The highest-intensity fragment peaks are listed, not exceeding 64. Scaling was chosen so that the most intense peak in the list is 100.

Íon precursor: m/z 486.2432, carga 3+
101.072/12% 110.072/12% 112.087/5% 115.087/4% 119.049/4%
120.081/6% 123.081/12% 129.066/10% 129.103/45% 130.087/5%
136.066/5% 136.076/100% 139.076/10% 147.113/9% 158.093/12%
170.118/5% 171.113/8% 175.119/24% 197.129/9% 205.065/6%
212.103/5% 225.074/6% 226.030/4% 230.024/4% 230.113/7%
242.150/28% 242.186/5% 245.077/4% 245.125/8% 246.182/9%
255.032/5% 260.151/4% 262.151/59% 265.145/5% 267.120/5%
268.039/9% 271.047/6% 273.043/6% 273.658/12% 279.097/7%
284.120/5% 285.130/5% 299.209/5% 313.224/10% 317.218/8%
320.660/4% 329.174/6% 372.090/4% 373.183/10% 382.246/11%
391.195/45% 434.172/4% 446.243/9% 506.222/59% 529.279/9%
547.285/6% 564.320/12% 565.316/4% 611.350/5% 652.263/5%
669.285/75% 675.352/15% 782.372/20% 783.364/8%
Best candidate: KLGM[Oxidation]TQIYDESR
How sure: high
Modifications: oxidation on M4 | Calculated mass: 1455.7028 Da | Precursor mass error: +3.4 ppm | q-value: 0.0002 | Organism: Nitrospira moscoviensis | Measured neutral mass: 1455.708 Da | Residues whose order the peaks leave open: K1-L2, T5-Q6
Ions assigned: 101.072 = imm Q, 112.087 = imm R-NH3, 136.076 = imm Y, 158.093 = y1-NH3, 171.113 = internal LG, 175.119 = y1, 205.065 = internal GM[Oxidation], 212.103 = internal TQ-H2O, 230.113 = internal TQ, 242.150 = internal QI, 242.186 = b2, 245.077 = internal DE, 245.125 = y2-NH3, 262.151 = y2, 265.145 = b5-H2O++, 279.097 = internal YD, 299.209 = b3, 329.174 = b6-H2O++, 373.183 = y3-H2O, 382.246 = b4-CH4SO, 391.195 = y3, 434.172 = internal GM[Oxidation]TQ, 446.243 = b4, 506.222 = y4, 529.279 = b5-H2O, 611.350 = b6-CH4SO, 652.263 = y5-NH3, 669.285 = y5, 675.352 = b6, 782.372 = y6

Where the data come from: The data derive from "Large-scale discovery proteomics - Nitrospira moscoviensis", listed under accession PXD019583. The material is from Nitrospira moscoviensis. Recorded for this sample: strain: M-1; genome: NZ_CP011801.1; material: cells; medium: NOB mineral salts medium with nitrite; setting: membrane bioreactor, steady state; extract: membrane protein fraction (DDM solubilised). Protein digestion was performed with trypsin. Mass spectrometer: Q Exactive.